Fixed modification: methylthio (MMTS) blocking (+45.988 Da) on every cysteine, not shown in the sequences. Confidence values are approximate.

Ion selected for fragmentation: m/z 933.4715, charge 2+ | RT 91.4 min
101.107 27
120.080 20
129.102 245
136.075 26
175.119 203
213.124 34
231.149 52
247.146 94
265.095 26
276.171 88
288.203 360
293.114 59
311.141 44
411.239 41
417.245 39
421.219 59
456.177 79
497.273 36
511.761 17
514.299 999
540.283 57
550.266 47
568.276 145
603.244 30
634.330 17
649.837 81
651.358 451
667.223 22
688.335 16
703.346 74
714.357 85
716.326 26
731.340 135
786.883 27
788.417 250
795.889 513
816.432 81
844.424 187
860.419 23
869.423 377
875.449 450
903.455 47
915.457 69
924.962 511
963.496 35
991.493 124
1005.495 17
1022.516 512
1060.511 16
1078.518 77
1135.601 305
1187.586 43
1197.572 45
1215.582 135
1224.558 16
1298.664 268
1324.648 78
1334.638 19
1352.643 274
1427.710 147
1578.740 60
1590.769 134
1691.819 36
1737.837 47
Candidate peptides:
1. KFYEYLFSHHPELR: 0.99
Chemical formula: C90H124N22O22
Calculated monoisotopic mass: 1864.9261 Da
Precursor error: +1.3 ppm
Matched intensity: 93%
Backbone bonds with an ion: 13 of 13
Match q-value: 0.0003
Neutral mass: 1864.928 Da
Fragment annotation: y1 (175.12) | y2 (288.20) | y3 (417.25) | y4 (514.30) | y5 (651.36) | y6 (788.42) | y7 (875.45) | y8 (1022.52) | y8²⁺ (511.76) | y9 (1135.60) | y10 (1298.66) | y10²⁺ (649.84) | y11 (1427.71) | y11²⁺ (714.36) | y12 (1590.77) | y12²⁺ (795.89) | y13 (1737.84) | y13²⁺ (869.42) | b2 (276.17) | b4 (568.28) | b5 (731.34) | b6 (844.42) | b7 (991.49) | b8 (1078.52) | b9 (1215.58) | b10 (1352.64) | b12 (1578.74) | b13 (1691.82) | y4-NH3 (497.27) | y5-NH3 (634.33) | y8-NH3 (1005.50) | y12-H2O²⁺ (786.88) | y13-H2O²⁺ (860.42) | b3-H2O (421.22) | b4-H2O (550.27) | b8-H2O (1060.51) | b9-H2O (1197.57) | b10-H2O (1334.64) | a1 (101.11) | a3 (411.24) | a4 (540.28) | a5 (703.35) | a6 (816.43) | a7 (963.50) | a9 (1187.59) | a10 (1324.65) | precursor-NH3²⁺ (924.96) | internal YE (293.11) | internal FY (311.14) | internal YEY (456.18) | internal FYEY (603.24) | F immonium (120.08) | Y immonium (136.08)

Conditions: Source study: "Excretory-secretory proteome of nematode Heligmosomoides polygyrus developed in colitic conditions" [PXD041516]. Origin (species): Heligmosomoides polygyrus bakeri. Conditions of this sample: material: excretory-secretory products; time: L4 stage (6 days post infection). Digest: trypsin. Data acquired on LTQ Orbitrap Elite.